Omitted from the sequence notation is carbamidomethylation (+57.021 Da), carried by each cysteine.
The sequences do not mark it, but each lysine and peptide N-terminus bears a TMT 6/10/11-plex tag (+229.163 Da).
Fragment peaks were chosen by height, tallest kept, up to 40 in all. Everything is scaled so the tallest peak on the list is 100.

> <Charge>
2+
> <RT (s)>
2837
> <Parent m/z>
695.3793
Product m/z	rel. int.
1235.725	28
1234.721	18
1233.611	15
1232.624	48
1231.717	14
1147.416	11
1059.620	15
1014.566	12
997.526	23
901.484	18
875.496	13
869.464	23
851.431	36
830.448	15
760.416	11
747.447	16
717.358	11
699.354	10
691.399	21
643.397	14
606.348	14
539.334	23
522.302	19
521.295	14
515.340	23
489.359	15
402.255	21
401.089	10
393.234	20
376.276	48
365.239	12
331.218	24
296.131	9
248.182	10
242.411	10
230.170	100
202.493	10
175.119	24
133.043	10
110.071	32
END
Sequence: YQGLCPPVAR
How sure: 0.99
Chemical formula: C59[13C]4H101N16[15N]O16S; Intensity explained: 41%; Backbone bonds with an ion: 5 of 9; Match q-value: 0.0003; Protein's organism: Felis catus; Precursor neutral mass: 1388.744 Da
Ions assigned: 175.119: y1, 539.334: y5, 699.354: y6, 869.464: y8, 997.526: y9, 393.234: b1, 521.295: b2, 691.399: b4, 851.431: b5, 522.302: y5-NH3, 365.239: a1, 133.043: immonium C(cam), 230.170: cleaved tag

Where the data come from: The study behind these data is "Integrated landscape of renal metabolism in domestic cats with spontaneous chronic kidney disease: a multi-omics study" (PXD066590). The sample originates from Felis catus. Experimental condition: material: kidney medulla. Protein digestion was performed with trypsin. Data acquired on Orbitrap Fusion Lumos.